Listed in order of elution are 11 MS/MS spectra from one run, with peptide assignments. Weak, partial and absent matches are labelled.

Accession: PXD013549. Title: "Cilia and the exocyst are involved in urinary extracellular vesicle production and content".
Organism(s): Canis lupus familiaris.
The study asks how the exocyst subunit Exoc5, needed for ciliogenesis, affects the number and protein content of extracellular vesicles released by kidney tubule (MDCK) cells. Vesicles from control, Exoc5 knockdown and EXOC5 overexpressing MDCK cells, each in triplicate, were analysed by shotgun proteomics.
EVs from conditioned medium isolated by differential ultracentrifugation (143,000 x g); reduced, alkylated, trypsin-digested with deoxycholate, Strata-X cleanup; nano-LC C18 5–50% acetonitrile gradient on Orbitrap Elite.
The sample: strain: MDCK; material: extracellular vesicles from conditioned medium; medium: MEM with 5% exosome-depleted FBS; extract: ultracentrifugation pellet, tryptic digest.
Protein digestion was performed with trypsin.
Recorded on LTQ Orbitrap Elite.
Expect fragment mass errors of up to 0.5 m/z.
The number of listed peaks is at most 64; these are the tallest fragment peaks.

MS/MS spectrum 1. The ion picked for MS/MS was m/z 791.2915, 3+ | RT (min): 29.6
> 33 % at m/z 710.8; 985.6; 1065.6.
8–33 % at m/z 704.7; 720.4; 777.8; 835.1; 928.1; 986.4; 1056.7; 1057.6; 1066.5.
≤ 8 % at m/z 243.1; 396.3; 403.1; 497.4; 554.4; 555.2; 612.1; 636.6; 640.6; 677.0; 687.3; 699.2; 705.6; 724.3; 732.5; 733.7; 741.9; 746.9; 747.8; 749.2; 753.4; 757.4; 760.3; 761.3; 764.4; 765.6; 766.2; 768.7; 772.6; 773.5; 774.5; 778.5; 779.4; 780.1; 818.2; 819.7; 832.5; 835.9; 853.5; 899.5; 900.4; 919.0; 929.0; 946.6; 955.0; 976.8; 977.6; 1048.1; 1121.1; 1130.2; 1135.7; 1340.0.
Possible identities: {"LEC[+57.0215]N[+0.9840]GENDC[+57.0215]GDNSDERNC[+57.0215]GR": "highly likely, 90%"}
Modified residues: carbamidomethylation on C3, deamidation on N4, carbamidomethylation on C9 and carbamidomethylation on C18; Mass error: +1.3 ppm; Explained intensity: 69%; Observed mass: 2370.853 Da; Order taken from the database: G10-D11, S13-D14, E15-R20
Peaks accounted for:
y6++: 396.3
y8++: 497.4
y9++: 554.4
y11++: 640.6
y12++: 720.4
y13++: 777.8
y14++: 835.1
y15++: 899.5
y16++: 928.1
y17++: 985.6
y18++: 1065.6
y18+++: 710.8
y19++: 1130.2
b2: 243.1
b3: 403.1
y18-H2O+++: 704.7
y18-H2O++ or y18-NH3++: 1056.7

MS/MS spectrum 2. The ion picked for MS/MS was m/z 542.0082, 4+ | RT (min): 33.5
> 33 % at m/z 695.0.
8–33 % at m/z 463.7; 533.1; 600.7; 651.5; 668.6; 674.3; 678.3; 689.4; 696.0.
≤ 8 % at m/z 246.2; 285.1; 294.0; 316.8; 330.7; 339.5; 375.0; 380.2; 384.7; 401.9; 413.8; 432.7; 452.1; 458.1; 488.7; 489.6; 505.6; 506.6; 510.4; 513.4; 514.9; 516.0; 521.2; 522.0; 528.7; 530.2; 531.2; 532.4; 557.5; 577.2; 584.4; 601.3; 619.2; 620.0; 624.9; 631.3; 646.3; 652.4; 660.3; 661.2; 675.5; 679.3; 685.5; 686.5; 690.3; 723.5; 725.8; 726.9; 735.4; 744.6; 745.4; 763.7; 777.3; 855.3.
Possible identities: {"[+57.0215]-KAC[+57.0215]C[+57.0215]TVSTSQELHKDTSR": "less likely, 35%", "K[+57.0215]AC[+57.0215]C[+57.0215]TVSTSQELHKDTSR": "less likely, 5%"}
Observed mass: 2164.004 Da
Peaks accounted for (first sequence):
y10++: 600.7
y11++: 651.5
y12++: 695.0
y12+++: 463.7
b4: 577.2
b5: 678.3
b6: 777.3
b5 13C: 679.3

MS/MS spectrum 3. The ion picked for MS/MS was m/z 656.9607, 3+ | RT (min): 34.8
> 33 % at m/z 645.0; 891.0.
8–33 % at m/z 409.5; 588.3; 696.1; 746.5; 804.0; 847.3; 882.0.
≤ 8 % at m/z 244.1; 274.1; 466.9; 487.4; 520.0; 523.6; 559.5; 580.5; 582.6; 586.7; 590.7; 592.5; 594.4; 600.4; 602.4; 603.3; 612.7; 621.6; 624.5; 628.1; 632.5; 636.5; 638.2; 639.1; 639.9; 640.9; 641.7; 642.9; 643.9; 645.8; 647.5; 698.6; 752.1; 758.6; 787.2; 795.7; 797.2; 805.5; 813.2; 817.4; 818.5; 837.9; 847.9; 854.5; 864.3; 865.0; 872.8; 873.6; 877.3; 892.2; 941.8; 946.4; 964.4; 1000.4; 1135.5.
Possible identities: {"STSSDTSEELN[+0.9840]SQDSPRK": "highly likely, 85%", "STSSDTSEELNSQ[+0.9840]DSPRK": "less likely, 10%"}
Modified residues: deamidation on N11; Mass error: +2.4 ppm; Explained intensity: 49%; Observed mass: 1967.860 Da; Order taken from the database: S1-T2, S7-N11, S12-Q13, S15-K18
Peaks accounted for (first sequence):
y4: 487.4
y5: 602.4
y7: 817.4
y7++: 409.5
y12++: 696.1
y13++: 746.5
y14++: 804.0
y15++: 847.3
y16++: 891.0
y16-H2O++: 882.0
y10++ or y16-H2O+++: 588.3
y7 13C: 818.5

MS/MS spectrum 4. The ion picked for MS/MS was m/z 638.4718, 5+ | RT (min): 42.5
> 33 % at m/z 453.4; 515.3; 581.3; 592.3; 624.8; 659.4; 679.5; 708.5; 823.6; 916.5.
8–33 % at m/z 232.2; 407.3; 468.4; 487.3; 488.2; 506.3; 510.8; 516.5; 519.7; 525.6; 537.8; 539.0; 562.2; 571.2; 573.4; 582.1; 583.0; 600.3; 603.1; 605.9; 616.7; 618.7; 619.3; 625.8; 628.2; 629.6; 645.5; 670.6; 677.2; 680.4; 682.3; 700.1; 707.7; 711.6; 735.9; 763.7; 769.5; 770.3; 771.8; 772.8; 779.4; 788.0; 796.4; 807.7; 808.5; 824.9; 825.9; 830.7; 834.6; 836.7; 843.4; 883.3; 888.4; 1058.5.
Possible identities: {"[+57.0215]-C[+57.0215]EHSQALHC[+57.0215]HPEAC[+57.0215]GPDATC[+57.0215]VNRPDGR": "about even, 60%", "C[+57.0215]EH[+57.0215]SQALHC[+57.0215]HPEAC[+57.0215]GPDATC[+57.0215]VNRPDGR": "less likely, 10%"}
Observed mass: 3187.323 Da
Peaks accounted for (first sequence):
y2: 232.2
y5: 600.3
y7++: 407.3
y10++: 573.4
y12++: 679.5
y14++: 788.0
y15++: 823.6
y17+++: 624.8
y20+++: 769.5
b4: 571.2
b7: 883.3
b8++: 510.8
b10++: 659.4
b15++: 916.5
y7-NH3: 796.4
y16+++ or b14+++: 592.3
y13++ or b11++: 707.7

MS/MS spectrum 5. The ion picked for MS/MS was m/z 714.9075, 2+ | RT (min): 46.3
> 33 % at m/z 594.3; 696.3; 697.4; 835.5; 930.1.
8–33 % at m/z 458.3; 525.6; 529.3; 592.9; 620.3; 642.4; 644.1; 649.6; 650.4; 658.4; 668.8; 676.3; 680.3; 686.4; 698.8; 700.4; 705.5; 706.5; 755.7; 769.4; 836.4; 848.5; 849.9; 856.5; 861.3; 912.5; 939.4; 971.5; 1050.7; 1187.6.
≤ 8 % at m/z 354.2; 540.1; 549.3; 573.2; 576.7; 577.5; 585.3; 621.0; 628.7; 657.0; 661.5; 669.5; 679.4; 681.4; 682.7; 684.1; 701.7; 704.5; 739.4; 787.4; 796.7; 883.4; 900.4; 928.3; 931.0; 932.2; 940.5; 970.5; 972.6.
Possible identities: {"IQHH[+57.0215]TLLASPVR": "more likely than not, 70%"}
Observed mass: 1427.800 Da
Peaks accounted for:
y4: 458.3
y5: 529.3
y6: 642.4
y8: 856.5
y9: 1050.7
y10: 1187.6
y10++: 594.3
y11++: 658.4
b4: 573.2
b6: 787.4
b7: 900.4
b8: 971.5
y3-NH3: 354.2
b6-H2O: 769.4
b7-NH3: 883.4
b8 13C: 972.6

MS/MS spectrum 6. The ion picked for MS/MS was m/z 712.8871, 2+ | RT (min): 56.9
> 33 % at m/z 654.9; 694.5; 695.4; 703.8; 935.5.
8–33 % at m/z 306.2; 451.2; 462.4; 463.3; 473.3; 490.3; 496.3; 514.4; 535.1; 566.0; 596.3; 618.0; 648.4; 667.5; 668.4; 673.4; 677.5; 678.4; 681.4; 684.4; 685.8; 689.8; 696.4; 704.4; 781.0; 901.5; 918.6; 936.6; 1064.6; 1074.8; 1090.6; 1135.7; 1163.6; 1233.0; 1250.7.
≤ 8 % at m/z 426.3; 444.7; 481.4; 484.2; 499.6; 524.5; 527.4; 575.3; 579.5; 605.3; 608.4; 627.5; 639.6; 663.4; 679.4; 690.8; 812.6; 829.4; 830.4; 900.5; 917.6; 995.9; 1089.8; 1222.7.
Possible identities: {"[+57.0215]-LYRPGSVAYVSR": "more likely than not, 70%"}
Observed mass: 1423.760 Da
Peaks accounted for:
y6: 694.5
y9: 935.5
b3: 490.3
b7: 830.4
b8: 901.5
b8++: 451.2
b9: 1064.6
b10: 1163.6
b11: 1250.7
y9-H2O: 917.6
b3-NH3: 473.3
b7-H2O: 812.6
a2: 306.2
a3: 462.4
a11: 1222.7
prec-H2O++: 703.8
y9 13C: 936.6

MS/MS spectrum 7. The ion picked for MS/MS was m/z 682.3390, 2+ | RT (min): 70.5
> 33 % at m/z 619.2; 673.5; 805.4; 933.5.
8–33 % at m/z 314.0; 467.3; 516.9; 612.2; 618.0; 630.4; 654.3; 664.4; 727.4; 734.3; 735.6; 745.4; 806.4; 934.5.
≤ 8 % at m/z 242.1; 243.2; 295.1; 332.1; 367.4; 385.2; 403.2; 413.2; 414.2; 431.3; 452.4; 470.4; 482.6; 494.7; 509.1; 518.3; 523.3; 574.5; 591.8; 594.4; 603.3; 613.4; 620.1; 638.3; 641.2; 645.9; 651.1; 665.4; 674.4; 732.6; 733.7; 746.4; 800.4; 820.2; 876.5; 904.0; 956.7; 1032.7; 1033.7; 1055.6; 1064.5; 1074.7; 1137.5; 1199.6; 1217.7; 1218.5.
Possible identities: {"ESDVKADTSGNLK": "almost certain, 99%"}
Modified residues: none; Mass error: +0.6 ppm; Explained intensity: 70%; Observed mass: 1362.663 Da; Order taken from the database: S9-K13
Peaks accounted for:
y5: 518.3
y6: 619.2
y7: 734.3
y8: 805.4
y9: 933.5
y10: 1032.7
y10++: 516.9
y11++: 574.5
y12++: 618.0
b3: 332.1
b6: 630.4
b7: 745.4
b3-H2O: 314.0
b6-H2O: 612.2
b7-H2O: 727.4
b12-H2O: 1199.6
y9++ or b9++: 467.3
prec-H2O++: 673.5
y6 13C: 620.1
b7 13C: 746.4
y8 13C: 806.4
y9 13C: 934.5
y10 13C: 1033.7

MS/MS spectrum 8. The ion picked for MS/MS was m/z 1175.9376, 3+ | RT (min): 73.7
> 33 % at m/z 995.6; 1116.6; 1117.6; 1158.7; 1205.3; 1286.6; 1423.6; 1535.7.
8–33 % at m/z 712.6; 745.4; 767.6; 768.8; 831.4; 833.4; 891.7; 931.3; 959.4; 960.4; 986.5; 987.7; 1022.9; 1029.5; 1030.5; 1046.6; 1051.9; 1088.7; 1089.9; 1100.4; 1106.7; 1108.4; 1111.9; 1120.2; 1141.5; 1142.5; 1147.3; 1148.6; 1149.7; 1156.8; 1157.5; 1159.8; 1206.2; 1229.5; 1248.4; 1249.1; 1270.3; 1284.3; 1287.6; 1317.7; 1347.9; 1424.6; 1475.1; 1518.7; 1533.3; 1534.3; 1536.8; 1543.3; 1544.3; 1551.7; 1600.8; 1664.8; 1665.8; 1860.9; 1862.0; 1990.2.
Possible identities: {"NLVLHSARPGAPPPQPLDLQHGAQAGANTRPC[+57.0215]PS selected as M+1": "almost certain, 98%"}
Modified residues: carbamidomethylation on C32; Explained intensity: 76%; Observed mass: 3524.791 Da (M+1 peak); Order taken from the database: N1-L4, S6-R8, P9-A11, P13-Q15, P16-D18, G26-A27, N28-R30, P31-S34
Peaks accounted for:
y7: 831.4
y9: 959.4
y10: 1030.5
y11: 1158.7
y12: 1229.5
y13: 1286.6
y14: 1423.6
y14++: 712.6
y15: 1551.7
y16: 1664.8
y19++: 995.6
y22++: 1156.8
y23++: 1205.3
y26++: 1317.7
y29++: 1475.1
y30++: 1543.3
y30+++: 1029.5
b8: 891.7
b11: 1116.6
b15: 1535.7
b18: 1860.9
b19++: 987.7
b20++: 1051.9
b21++: 1120.2
b22++: 1148.6
b24++: 1248.4
b27++: 1347.9
b30++: 1533.3
y11-NH3: 1141.5
y19-H2O++: 986.5
y21++ or b32+++: 1108.4
y9 13C: 960.4
b11 13C: 1117.6
y11-NH3 13C: 1142.5
y11 13C: 1159.8
y13 13C: 1287.6
y14 13C: 1424.6
b15 13C: 1536.8
y16 13C: 1665.8
b18 13C: 1862.0

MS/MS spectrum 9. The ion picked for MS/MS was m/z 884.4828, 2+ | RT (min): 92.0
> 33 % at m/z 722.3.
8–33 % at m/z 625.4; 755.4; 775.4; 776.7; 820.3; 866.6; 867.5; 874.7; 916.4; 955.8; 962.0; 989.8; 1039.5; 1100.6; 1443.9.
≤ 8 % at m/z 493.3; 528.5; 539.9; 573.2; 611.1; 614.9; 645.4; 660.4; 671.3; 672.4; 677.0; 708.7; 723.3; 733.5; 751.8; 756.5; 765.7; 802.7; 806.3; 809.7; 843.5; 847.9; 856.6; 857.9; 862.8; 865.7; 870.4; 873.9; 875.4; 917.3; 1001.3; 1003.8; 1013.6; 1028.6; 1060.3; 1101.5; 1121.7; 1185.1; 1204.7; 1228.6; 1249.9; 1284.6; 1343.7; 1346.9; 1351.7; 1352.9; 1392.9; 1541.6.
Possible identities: {"LLVVDKETDE[+57.0215]FFKK": "less likely, 35%", "LLVVDKETDEFFK[+57.0215]K": "less likely, 35%"}
Observed mass: 1766.951 Da
Peaks accounted for (first sequence):
y5: 755.4
y6: 870.4
y8: 1100.6
y9: 1228.6
y9++: 614.9
y10: 1343.7
y10++: 672.4
y11++: 722.3
b9: 1013.6
b11: 1346.9
y8 13C: 1101.5

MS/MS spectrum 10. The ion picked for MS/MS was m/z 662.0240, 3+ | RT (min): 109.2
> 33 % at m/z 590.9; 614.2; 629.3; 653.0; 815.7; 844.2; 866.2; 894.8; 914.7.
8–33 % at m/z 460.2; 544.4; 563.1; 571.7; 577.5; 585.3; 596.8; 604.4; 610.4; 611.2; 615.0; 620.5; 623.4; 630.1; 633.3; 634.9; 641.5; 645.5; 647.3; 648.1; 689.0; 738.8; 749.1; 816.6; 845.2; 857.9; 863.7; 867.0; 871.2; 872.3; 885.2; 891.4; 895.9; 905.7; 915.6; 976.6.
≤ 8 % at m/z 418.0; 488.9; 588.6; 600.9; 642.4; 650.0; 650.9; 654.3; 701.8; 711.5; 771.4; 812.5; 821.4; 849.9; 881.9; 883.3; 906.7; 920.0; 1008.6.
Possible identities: {"VPTPNVSVVDLTC[+57.0215]RLE[+57.0215]K": "about even, 40%", "VPTPNVSVVDLTC[+57.0215]RLEK[+57.0215]": "less likely, 10%"}
Observed mass: 1983.050 Da
Peaks accounted for (first sequence):
y7: 976.6
y7++: 488.9
y10++: 645.5
y11++: 689.0
y12++: 738.8
y14++: 844.2
y15++: 894.8
y16+++: 629.3
b10: 1008.6
y4-NH3: 585.3

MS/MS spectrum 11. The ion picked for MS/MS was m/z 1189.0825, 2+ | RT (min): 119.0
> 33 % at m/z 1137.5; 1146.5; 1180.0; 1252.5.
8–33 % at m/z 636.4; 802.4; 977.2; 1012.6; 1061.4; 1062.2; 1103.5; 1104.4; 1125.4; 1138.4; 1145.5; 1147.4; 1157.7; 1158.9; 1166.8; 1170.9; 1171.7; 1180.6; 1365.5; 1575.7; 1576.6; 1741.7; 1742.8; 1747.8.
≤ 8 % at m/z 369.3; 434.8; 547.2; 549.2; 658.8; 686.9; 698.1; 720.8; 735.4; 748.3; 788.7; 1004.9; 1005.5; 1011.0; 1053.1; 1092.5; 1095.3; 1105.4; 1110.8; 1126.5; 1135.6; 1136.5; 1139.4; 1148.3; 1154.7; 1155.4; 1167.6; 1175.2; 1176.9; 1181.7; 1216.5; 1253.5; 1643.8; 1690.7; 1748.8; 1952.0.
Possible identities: {"[+57.0215]-VVIGGFGDPLIC[+57.0215]DNQVSTGDTR": "more likely than not, 75%"}
Observed mass: 2376.150 Da
Peaks accounted for:
y5: 549.2
y6: 636.4
y7: 735.4
y9: 977.2
y10: 1092.5
y11: 1252.5
y12: 1365.5
y14: 1575.7
y15: 1690.7
y16: 1747.8
y18: 1952.0
y19++: 1004.9
y20++: 1061.4
b3: 369.3
b8: 802.4
b10: 1012.6
b11: 1125.4
b16: 1741.7
prec-H2O++: 1180.0
b11 13C: 1126.5
y11 13C: 1253.5
y14 13C: 1576.6
b16 13C: 1742.8
y16 13C: 1748.8